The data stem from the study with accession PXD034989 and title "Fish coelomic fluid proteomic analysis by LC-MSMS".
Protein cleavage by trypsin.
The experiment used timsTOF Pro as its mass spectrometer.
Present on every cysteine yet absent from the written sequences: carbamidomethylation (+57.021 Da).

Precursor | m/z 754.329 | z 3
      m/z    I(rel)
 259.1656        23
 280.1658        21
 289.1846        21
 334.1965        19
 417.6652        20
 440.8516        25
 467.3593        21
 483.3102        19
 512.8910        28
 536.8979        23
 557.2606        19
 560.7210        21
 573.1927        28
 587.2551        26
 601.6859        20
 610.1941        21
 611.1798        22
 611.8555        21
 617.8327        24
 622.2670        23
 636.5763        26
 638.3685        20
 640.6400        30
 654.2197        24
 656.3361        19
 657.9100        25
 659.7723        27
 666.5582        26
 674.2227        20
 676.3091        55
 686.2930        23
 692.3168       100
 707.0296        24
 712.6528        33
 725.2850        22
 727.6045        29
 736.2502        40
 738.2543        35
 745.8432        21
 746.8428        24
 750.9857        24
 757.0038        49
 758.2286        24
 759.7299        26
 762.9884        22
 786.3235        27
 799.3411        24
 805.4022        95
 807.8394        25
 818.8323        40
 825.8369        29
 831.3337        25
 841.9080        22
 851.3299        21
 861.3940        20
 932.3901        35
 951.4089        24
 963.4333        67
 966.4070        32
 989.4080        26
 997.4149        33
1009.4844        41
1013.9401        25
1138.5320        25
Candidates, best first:
1) YTCDNVPLCEGFLCAQTGR 90%
PTMs: only the fixed ones | Elemental formula: C94H145N27O32S3 | Intensity explained: 23% | Backbone bonds with an ion: 7 of 18 | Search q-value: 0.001 | Neutral mass: 2259.965 Da
Ion assignments:
654.2197,b5
692.3168,y6
736.2502,b6-NH3
745.8432,y13-H2O 2+
805.4022,y7
861.3940,y15 2+
963.4333,b8
1009.4844,y9
1138.5320,y10